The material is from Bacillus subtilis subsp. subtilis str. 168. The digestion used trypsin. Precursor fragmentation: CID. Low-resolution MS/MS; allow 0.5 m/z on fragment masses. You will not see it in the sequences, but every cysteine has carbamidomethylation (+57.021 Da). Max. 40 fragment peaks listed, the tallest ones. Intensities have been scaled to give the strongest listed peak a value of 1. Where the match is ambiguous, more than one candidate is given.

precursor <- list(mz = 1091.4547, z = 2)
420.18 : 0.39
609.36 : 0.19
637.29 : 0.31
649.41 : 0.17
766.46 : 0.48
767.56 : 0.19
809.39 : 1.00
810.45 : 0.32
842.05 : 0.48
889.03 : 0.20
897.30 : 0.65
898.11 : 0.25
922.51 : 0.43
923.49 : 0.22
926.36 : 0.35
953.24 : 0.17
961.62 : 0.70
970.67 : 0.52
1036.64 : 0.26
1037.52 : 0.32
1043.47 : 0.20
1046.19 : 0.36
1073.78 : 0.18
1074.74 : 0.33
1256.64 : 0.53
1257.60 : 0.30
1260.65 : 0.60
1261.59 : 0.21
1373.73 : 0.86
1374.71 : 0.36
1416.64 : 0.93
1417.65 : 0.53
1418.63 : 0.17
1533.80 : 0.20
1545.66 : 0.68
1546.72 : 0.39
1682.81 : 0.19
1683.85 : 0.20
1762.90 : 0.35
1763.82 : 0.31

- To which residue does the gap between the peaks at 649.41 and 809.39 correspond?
  The spacing comes out at 159.98. That corresponds to cysteine (C) with carbamidomethylation, residue mass 160.03.

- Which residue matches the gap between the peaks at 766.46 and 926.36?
  The interval measures 159.90 and matches cysteine (C) with carbamidomethylation, residue mass 160.03.

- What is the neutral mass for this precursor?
  Applying (m/z − 1.00728) × 2 yields 2180.895 Da.

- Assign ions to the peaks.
  420.18 = y3 +CIK; 649.41 = y5 +ND; 809.39 = y6 +C; 922.51 = y7 +I; 1036.64 = y8 +N; 1256.64 = y10 +YG; 1416.64 = y11 +C; 1545.66 = y12 +E; 1682.81 = y13 +H; 842.05 = y13^2+; 970.67 = y15^2+ +EQ; 637.29 = b5; 766.46 = b6 +E; 926.36 = b7 +C; 1260.65 = b10 +YGN; 1373.73 = b11 +I; 1533.80 = b12 +C; 1762.90 = b14 +ND; 609.36 = a5; 767.56 = b6 M+1; 810.45 = y6 M+1; 923.49 = y7 M+1; 1257.60 = y10 M+1; 1261.59 = b10 M+1; 1374.71 = b11 M+1; 1417.65 = y11 M+1; 1546.72 = y12 M+1; 1683.85 = y13 M+1; 1763.82 = b14 M+1

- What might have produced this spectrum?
  IEEQHECYGNICNDCIK, high